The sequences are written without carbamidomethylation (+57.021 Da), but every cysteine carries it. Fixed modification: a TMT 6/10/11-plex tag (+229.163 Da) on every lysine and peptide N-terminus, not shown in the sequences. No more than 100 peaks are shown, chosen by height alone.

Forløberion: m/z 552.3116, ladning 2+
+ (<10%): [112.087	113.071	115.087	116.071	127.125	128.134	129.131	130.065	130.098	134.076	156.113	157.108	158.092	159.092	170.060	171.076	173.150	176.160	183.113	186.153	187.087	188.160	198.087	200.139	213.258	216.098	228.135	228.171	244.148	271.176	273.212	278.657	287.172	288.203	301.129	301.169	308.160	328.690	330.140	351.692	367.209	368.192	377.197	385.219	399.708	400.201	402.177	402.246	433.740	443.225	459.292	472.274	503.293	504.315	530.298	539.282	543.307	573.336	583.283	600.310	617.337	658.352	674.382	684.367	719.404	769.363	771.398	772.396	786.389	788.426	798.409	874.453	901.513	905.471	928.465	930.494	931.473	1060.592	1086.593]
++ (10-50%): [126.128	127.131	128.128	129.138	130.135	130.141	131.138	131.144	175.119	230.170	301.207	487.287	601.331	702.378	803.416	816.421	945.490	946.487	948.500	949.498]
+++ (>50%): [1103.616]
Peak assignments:
112.09 → immonium R-NH3
126.13 → reporter
127.13 → reporter
127.13 → reporter
128.13 → reporter
128.13 → reporter
129.13 → reporter
129.14 → reporter
130.14 → reporter
130.14 → reporter
131.14 → reporter
131.14 → reporter
157.11 → y1-H2O
158.09 → y1-NH3
159.09 → immonium W
175.12 → y1
230.17 → tag ion
271.18 → y2-NH3
273.21 → a1
288.20 → y2
301.21 → b1
330.14 → NTN internal
385.22 → y3-NH3
402.18 → WNT internal
402.25 → y3
443.23 → NTNL internal
459.29 → a2
487.29 → b2
503.29 → y4
543.31 → parent-H2O^2
573.34 → a3
600.31 → y5-NH3
601.33 → b3
617.34 → y5
674.38 → a4
684.37 → b4-H2O
702.38 → b4
786.39 → y6-NH3
788.43 → a5
798.41 → b5-H2O
803.42 → y6
816.42 → b5
1103.62 → parent
Match: AWNTNLR
How sure: 99%
Precursor mass error: +0.0 ppm
Intensity explained: 74%
Bond coverage: 6 of 6
Protein match: Ammonium transporter Rh type C (RHCG, Q9UBD6)
Protein positions: 2-8
Taxon: Homo sapiens

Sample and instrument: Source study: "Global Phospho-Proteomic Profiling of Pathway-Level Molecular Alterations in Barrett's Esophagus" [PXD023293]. The origin of the sample is Homo sapiens. The sample: material: esophageal biopsy; multiplexed: Barrett's esophagus, paired adjacent normal and non-Barrett's control biopsies. The sample was digested using trypsin. Acquired on Q Exactive HF-X. These are deconvoluted peaks, so an ion of higher charge, the precursor included, can appear at its 1+ m/z.